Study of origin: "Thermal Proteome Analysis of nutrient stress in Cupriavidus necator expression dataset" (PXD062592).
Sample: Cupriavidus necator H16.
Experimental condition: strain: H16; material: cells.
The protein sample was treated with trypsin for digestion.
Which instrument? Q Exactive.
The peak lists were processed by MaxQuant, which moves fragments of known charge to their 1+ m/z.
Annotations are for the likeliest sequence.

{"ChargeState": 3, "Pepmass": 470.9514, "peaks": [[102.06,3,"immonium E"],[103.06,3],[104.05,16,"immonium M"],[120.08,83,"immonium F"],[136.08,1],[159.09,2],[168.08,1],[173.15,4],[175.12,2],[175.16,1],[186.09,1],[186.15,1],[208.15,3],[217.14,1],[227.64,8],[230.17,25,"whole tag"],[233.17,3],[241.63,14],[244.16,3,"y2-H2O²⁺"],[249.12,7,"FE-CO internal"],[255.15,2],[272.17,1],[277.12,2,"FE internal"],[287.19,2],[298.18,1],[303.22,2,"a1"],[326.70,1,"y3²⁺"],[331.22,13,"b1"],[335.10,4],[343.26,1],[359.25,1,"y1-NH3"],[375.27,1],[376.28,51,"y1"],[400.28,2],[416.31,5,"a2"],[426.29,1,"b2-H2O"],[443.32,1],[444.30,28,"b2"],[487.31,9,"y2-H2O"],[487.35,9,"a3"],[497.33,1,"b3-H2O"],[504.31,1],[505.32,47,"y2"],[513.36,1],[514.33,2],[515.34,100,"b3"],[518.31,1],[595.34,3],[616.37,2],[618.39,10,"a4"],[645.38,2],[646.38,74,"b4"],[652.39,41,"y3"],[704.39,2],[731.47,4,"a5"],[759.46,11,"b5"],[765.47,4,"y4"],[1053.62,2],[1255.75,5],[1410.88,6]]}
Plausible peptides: {"(tmt)-TLAMIFEK(tmt)": "99%"}
Theoretical neutral mass: 1409.8358 Da
Precursor error: -2.4 ppm
Source protein: Ornithine carbamoyltransferase (argF, Q0K783)
Protein's organism: Cupriavidus necator